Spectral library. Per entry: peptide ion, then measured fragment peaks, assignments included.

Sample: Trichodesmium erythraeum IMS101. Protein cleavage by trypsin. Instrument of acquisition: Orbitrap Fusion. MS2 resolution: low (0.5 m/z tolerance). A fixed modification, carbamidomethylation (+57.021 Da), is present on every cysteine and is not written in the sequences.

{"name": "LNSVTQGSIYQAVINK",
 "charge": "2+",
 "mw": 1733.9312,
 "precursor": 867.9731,
 "peaks": [[147.02, 345, "y1"], [173.04, 295], [185.13, 352], [201.01, 299], [228.10, 976, "b2"], [229.05, 311], [230.01, 293], [261.06, 999, "y2"], [262.12, 617], [287.13, 404, "a3"], [297.03, 999], [298.08, 426], [313.02, 364], [315.02, 610, "b3"], [341.11, 331], [363.02, 423], [374.27, 567, "y3"], [375.17, 292], [394.99, 296], [396.14, 375, "b4-H2O"], [401.11, 562], [416.07, 569], [442.23, 311], [473.25, 368, "y4"], [544.30, 773, "y5"], [545.25, 407], [547.23, 358], [557.19, 390], [561.26, 296], [584.18, 325], [584.74, 524], [592.22, 327], [597.08, 355], [626.22, 353], [630.17, 305], [644.25, 314], [647.24, 327], [658.08, 705], [688.12, 959], [713.38, 417], [715.43, 402], [725.77, 419], [731.18, 746], [756.48, 298], [766.33, 415], [788.30, 694], [793.32, 901], [806.94, 350], [812.43, 362], [819.34, 341], [835.42, 744, "y7"], [844.62, 720], [864.29, 370], [865.67, 311], [905.23, 447], [932.87, 294], [939.84, 304], [992.22, 542], [1020.04, 430], [1029.36, 293], [1035.37, 310], [1092.46, 386, "y10"], [1093.61, 562], [1322.65, 746]]}
Match probability: 99%

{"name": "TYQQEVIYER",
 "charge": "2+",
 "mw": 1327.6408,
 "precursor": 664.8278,
 "peaks": [[130.18, 161], [136.02, 359, "immonium Y"], [158.98, 186], [175.10, 299, "y1"], [201.11, 204], [216.05, 205], [237.08, 999, "a2"], [239.12, 177], [240.09, 176], [257.91, 184], [265.15, 141, "b2"], [287.18, 258], [292.03, 184], [303.10, 183], [350.99, 140], [369.04, 297], [420.54, 188], [436.10, 239], [450.08, 180], [451.03, 267], [467.15, 446, "y3"], [468.18, 197], [477.12, 140], [479.10, 155], [511.99, 154], [523.71, 344], [524.22, 186], [526.31, 180], [527.19, 230], [531.64, 177], [553.27, 140], [557.93, 248], [562.09, 183], [563.09, 159], [572.23, 360], [580.27, 666, "y4"], [581.27, 289, "y4 isotope"], [583.17, 184], [584.01, 416], [607.23, 475], [608.26, 140], [619.73, 142], [635.27, 162], [656.26, 322], [679.26, 705, "y5"], [680.21, 156, "y5 isotope"], [681.24, 169], [685.16, 152], [747.23, 191], [748.19, 180], [781.23, 139], [790.23, 143], [808.33, 512, "y6"], [809.35, 272, "y6 isotope"], [863.38, 152], [919.35, 302, "y7-NH3"], [932.32, 138], [936.41, 588, "y7"], [937.33, 256, "y7 isotope"], [1043.36, 185], [1044.36, 179], [1047.42, 404, "y8-NH3"], [1064.47, 631, "y8"], [1065.46, 138, "y8 isotope"]]}
Match probability: 99%

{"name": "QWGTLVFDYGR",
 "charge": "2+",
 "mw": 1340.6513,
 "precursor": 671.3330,
 "peaks": [[130.13, 171], [136.01, 217, "immonium Y"], [143.09, 477], [144.10, 91], [159.04, 167, "immonium W"], [171.01, 355], [175.05, 209, "y1"], [183.06, 101], [185.10, 87], [228.11, 232], [229.07, 92], [232.06, 96, "y2"], [251.10, 105], [258.02, 87], [269.07, 501], [270.04, 439], [287.14, 320, "a2"], [288.05, 104], [297.05, 173, "b2-H2O"], [298.10, 246, "b2-NH3"], [333.08, 91], [345.21, 138], [346.06, 100], [355.07, 119, "b3-NH3"], [378.11, 131, "y3-NH3"], [393.22, 101], [395.10, 999, "y3"], [396.14, 183, "y3 isotope"], [410.11, 120], [428.08, 121], [438.10, 513], [439.16, 92], [456.08, 209, "b4-NH3"], [508.24, 110], [510.14, 194, "y4"], [511.11, 87, "y4 isotope"], [523.25, 174], [524.21, 115], [526.11, 94], [550.19, 89], [551.09, 118], [577.29, 136], [595.21, 211], [596.26, 108], [640.22, 121, "y5-NH3"], [657.19, 758, "y5"], [658.18, 211, "y5 isotope"], [662.25, 241, "p-H2O++"], [662.76, 140], [756.27, 752, "y6"], [757.24, 280, "y6 isotope"], [869.35, 438, "y7"], [870.33, 128, "y7 isotope"], [871.34, 160], [872.38, 218], [929.34, 103, "b8-H2O"], [970.41, 107, "y8"], [1000.48, 158], [1001.47, 206], [1009.41, 106, "y9-H2O"], [1027.41, 843, "y9"], [1027.84, 88], [1028.37, 338], [1171.52, 141]]}
Match probability: 99%

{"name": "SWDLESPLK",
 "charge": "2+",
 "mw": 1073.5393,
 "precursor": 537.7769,
 "peaks": [[129.04, 95, "y1-H2O"], [130.07, 128, "y1-NH3"], [132.03, 210], [136.07, 60], [147.04, 200, "y1"], [148.89, 56], [159.03, 89, "immonium W"], [183.07, 83], [187.01, 313], [197.07, 86], [199.12, 309], [200.09, 55], [201.07, 91], [215.06, 57], [229.03, 116], [242.06, 71, "y2-H2O"], [246.07, 626, "a2"], [247.03, 79], [260.11, 78, "y2"], [261.06, 53], [274.08, 223, "b2"], [280.96, 92], [282.05, 97], [285.08, 75], [298.93, 197], [299.99, 92], [301.11, 53], [302.03, 82], [339.10, 75, "y3-H2O"], [344.83, 74], [345.13, 320], [346.04, 104], [346.94, 52], [355.06, 88], [357.15, 519, "y3"], [358.13, 89, "y3 isotope"], [374.18, 52], [389.07, 199, "b3"], [391.09, 67], [415.86, 90], [416.95, 69], [426.18, 56, "y4-H2O"], [427.10, 79, "y4-NH3"], [444.17, 428, "y4"], [445.23, 105, "y4 isotope"], [454.03, 65], [458.18, 96], [502.24, 57, "b4"], [524.12, 68], [555.15, 62, "y5-H2O"], [573.22, 124, "y5"], [586.23, 80], [659.26, 64], [686.30, 208, "y6"], [687.28, 59, "y6 isotope"], [699.29, 178], [700.32, 76], [782.42, 192], [783.30, 166], [784.30, 59], [801.32, 999, "y7"], [802.32, 426, "y7 isotope"], [846.33, 103], [847.41, 74]]}
Match probability: 99%

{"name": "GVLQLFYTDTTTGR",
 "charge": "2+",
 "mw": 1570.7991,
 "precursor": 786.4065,
 "peaks": [[128.71, 127], [136.07, 103, "immonium Y"], [157.03, 182, "b2"], [159.05, 103], [175.04, 106, "y1"], [201.01, 132], [214.09, 113, "y2-H2O"], [225.01, 114], [227.07, 114], [242.08, 429, "a3"], [270.11, 133, "b3"], [284.08, 147], [300.12, 111], [339.13, 140], [355.12, 153], [370.17, 110, "a4"], [374.94, 100], [389.07, 117], [398.01, 144, "b4"], [417.16, 111], [424.05, 107], [440.16, 99], [488.09, 103], [500.21, 107], [535.16, 420, "y5"], [536.29, 152, "y5 isotope"], [538.22, 102], [545.24, 100], [556.31, 139], [572.21, 110], [593.39, 106], [598.61, 101], [602.72, 145], [623.41, 113], [650.24, 145, "y6"], [660.23, 201], [661.17, 136], [684.02, 132], [697.26, 252], [720.69, 276], [747.53, 229], [748.30, 267], [751.23, 454, "y7"], [756.21, 188], [773.34, 121], [797.77, 129], [825.13, 163], [832.00, 106], [850.16, 267], [852.22, 119], [860.59, 125], [870.33, 104], [880.88, 159], [886.35, 122], [910.76, 132], [914.26, 599, "y8"], [915.31, 322, "y8 isotope"], [983.39, 116], [1043.27, 151], [1061.36, 999, "y9"], [1062.32, 529, "y9 isotope"], [1174.41, 533, "y10"], [1175.45, 323, "y10 isotope"], [1176.41, 130]]}
Match probability: 99%